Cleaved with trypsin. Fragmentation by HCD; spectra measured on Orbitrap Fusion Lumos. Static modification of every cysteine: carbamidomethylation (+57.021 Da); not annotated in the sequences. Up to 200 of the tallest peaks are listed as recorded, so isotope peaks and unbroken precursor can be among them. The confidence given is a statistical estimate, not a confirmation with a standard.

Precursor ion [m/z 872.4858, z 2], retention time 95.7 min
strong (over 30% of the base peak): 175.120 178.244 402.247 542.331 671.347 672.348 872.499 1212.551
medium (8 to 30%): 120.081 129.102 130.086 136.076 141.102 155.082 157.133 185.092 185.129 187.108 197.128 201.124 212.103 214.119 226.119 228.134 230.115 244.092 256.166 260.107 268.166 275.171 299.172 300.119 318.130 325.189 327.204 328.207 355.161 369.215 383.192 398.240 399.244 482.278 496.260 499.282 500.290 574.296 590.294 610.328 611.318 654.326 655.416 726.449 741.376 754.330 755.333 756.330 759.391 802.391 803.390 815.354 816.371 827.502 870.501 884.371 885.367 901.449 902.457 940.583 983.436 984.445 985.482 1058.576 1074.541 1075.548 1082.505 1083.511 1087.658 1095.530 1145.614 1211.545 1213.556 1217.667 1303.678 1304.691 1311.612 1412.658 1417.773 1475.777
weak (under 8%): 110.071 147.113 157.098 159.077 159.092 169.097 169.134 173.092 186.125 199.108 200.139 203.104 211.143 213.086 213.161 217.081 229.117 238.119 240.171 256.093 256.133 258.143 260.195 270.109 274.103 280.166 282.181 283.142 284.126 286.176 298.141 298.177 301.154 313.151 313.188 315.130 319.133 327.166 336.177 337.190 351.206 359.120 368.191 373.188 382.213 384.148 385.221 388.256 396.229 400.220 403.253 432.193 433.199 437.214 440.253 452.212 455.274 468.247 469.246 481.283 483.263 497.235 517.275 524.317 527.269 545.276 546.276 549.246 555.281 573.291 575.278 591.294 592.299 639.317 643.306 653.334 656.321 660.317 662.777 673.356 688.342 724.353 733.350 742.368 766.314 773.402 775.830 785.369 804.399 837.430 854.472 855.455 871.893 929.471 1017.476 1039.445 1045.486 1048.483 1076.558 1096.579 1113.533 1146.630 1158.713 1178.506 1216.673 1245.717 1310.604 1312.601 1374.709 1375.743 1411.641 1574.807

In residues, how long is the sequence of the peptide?
The peptide is 19 residues long.

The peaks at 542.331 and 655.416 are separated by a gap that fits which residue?
The two peaks differ by 113.085; this matches leucine or isoleucine (L/I), residue mass 113.084.

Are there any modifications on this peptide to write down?
No modification to report.

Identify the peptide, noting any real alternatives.
AIAAGDSAFLTALPGIGAK
Match probability: 0.99
Alternatives: none found

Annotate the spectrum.
y6 at 542.33, b4 at 327.20, a2 at 157.13, y9 at 827.50, b2 at 185.13, b3 at 256.17, y11 at 1087.66, y2-17 at 201.12, internal-GIG at 228.13, y1-17 at 130.09, y10 at 940.58, y7 at 655.42, b4 iso1 at 328.21, internal-LPG at 268.17, y3 at 275.17, y8 at 726.45, y15 at 1417.77, Imm-F at 120.08, internal-AGD at 244.09, y1-18 at 129.10, internal-GIGA at 299.17, internal-PGIG at 325.19, internal-AAGD at 315.13, y13 at 1245.72, y2-18 at 200.14, y3-17 at 258.14, y4 at 388.26, internal-IAAG at 313.19, b8-18 at 639.32, internal-LTA at 286.18, internal-ALP at 282.18, internal-DSA at 274.10, y1 at 147.11, internal-DSA-18 at 256.09
Probable co-eluting peptide: GTATTVEVVEGMEFDR (2+, m/z 870.91): b2 at 159.08, y1 at 175.12, b3 at 230.12, y3 at 437.21, b7 at 660.32, b8 at 759.39